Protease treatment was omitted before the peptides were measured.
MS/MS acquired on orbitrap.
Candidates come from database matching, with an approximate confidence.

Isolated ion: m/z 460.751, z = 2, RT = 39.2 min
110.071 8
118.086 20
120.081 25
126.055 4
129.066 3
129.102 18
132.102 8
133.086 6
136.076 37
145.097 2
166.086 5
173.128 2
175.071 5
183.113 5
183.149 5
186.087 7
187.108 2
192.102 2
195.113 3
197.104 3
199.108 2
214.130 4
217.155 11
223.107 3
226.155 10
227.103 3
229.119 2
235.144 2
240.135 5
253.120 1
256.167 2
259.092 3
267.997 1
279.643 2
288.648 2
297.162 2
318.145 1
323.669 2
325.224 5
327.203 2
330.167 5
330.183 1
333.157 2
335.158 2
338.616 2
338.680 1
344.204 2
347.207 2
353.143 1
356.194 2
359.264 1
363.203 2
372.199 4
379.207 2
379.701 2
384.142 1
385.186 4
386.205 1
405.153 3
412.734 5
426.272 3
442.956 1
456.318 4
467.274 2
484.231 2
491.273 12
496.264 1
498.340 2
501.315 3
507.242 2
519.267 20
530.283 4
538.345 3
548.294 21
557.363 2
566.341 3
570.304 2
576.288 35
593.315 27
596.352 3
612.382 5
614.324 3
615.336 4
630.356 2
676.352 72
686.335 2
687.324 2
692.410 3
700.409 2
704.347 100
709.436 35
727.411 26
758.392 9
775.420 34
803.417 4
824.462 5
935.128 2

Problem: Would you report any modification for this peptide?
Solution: Negative.

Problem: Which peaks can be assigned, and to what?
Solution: y1 +V 118.086; y2 +V 217.155; b2 +GR 214.130; b4 +GT 372.199; b5 +F 519.267; b6 +G 576.288; b6++ 288.648; b7 +Q 704.347; b8 +V 803.417; y3-H2O 327.203; b2-NH3 197.104; b6-H2O++ 279.643; b7-H2O 686.335; b7-NH3 687.324; a4 344.204; a5 491.273; a6 548.294; a7 676.352; a8 775.420; internal FGQ 333.157; F immonium 120.081

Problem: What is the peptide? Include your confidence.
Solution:
1. GRGTFGQVV, 99%